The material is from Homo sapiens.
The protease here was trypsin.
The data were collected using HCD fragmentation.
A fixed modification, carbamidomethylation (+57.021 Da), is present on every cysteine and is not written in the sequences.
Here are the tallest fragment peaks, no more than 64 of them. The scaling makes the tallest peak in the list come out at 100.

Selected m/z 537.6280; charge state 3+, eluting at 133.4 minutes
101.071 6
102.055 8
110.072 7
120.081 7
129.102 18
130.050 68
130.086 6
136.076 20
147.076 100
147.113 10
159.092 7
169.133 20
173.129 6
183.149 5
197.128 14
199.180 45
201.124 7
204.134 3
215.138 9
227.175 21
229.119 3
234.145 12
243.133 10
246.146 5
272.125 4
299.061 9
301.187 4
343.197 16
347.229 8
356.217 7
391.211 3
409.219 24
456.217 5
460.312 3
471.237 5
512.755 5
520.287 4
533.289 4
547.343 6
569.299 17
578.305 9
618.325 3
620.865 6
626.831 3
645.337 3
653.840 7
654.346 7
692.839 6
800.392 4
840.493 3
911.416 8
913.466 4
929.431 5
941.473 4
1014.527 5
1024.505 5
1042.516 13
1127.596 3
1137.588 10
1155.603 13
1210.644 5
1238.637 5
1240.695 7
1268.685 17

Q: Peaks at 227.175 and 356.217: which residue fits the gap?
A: gap=129.042; residue=glutamate (E); residue mass=129.043

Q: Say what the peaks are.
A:
Q immonium	101.071
E immonium	102.055
y_1-NH3	130.050
y_1	147.076
internal-PV-CO	169.133
internal-PV	197.128
a_2	199.180
internal-IT	215.138
b_2	227.175
y_2-NH3	229.119
internal-LE	243.133
y_2	246.146
y_3	343.197
b_3	356.217
b_8²⁺	471.237
b_10-H2O²⁺	569.299
b_10²⁺	578.305
b_8	941.473
b_10-H2O	1137.588
b_10	1155.603
y_11-NH3	1238.637
a_11	1240.695
b_11	1268.685

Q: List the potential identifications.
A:
- LLEGEENRITIPVQ (98%)

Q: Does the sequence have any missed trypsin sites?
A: Cleavage did not occur after R8; the total is 1.

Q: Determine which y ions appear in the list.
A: y1, y2 and y3.

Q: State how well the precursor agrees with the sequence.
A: Calculated m/z 537.6298 implies an error of -3.3 ppm.